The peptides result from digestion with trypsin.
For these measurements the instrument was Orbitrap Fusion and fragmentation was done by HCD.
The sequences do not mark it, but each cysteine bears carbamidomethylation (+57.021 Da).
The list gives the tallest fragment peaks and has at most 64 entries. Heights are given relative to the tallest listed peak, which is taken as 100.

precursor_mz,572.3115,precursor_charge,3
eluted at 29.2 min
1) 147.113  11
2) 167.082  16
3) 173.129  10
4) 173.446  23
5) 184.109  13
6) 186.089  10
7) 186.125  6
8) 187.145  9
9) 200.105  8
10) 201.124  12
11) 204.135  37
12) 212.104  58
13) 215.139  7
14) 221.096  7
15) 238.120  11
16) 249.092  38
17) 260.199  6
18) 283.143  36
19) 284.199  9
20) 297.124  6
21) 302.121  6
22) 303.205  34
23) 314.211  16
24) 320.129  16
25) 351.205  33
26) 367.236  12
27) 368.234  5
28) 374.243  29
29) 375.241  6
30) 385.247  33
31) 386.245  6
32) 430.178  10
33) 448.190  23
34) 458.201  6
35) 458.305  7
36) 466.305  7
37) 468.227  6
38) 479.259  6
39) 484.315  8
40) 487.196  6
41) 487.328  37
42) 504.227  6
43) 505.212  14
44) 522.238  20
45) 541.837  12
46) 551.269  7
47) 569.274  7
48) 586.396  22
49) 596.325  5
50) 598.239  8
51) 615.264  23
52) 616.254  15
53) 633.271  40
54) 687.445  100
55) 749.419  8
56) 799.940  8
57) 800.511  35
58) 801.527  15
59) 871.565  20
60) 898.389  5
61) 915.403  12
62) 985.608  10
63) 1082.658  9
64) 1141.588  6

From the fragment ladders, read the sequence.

Neutral precursor mass: 1713.913 Da, from m/z 572.3115 at charge 3+.

y series read C-terminus first; origin at water plus a proton (19.018):
y1 147.113: +128.095 = K
y2 204.135: +57.022 = G
y3 303.205: +99.070 = V
y4 374.243: +71.038 = A
y5 487.328: +113.085 = L/I
y6 586.396: +99.068 = V
y7 687.445: +101.049 = T
y9 871.565: +184.120 = a gap that may be A + L/I (this step gives no order)
y10 985.608: +114.043 = N
y11 1082.658: +97.050 = P
What remains between the final y ion and the whole peptide (MH+)? 632.26 = a gap of unknown composition

b series, N-terminal end first, starting from the mass of a proton (1.007):
b2 249.092: +248.085 = a gap that may be M(+15.99) + T (this step gives no order)
b3 320.129: +71.037 = A
b4 448.190: +128.061 = Q
b5 505.212: +57.022 = G
b6 633.271: +128.059 = Q
b? 915.403: +282.132 = a gap of unknown composition

From b 915.403, y 871.565 and the neutral mass: 71.04 = A
From b 915.403, y 687.445 and the neutral mass: 113.08 = L/I

Result: [248.085]AQGQPNALTVLAVGK, incomplete where a mass is shown. Read L as L or I.

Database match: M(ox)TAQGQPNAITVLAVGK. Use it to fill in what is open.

- M(ox)T: calculated 248.083, observed 248.085
Total: 1713.908 Da calculated, 1713.913 Da from the precursor.

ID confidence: 99%
Fragment assignments: 147.113 [y1], 204.135 [y2], 303.205 [y3], 374.243 [y4], 487.328 [y5], 586.396 [y6], 687.445 [y7], 871.565 [y9], 985.608 [y10], 1082.658 [y11], 541.837 [y11^2], 249.092 [b2], 320.129 [b3], 448.190 [b4], 505.212 [b5], 633.271 [b6], 915.403 [b9], 186.125 [y2-18], 302.121 [b3-18], 430.178 [b4-18], 487.196 [b5-18], 569.274 [b6-64], 615.264 [b6-18], 221.096 [a2], 173.129 [int. TV-28], 184.109 [int. PN-28], 186.089 [int. QG], 187.145 [int. IT-28], 200.105 [int. AQ], 201.124 [int. TV], 212.104 [int. PN], 215.139 [int. IT], 283.143 [int. GQP], 284.199 [int. VLA], 314.211 [int. ITV], 385.247 [int. AITV]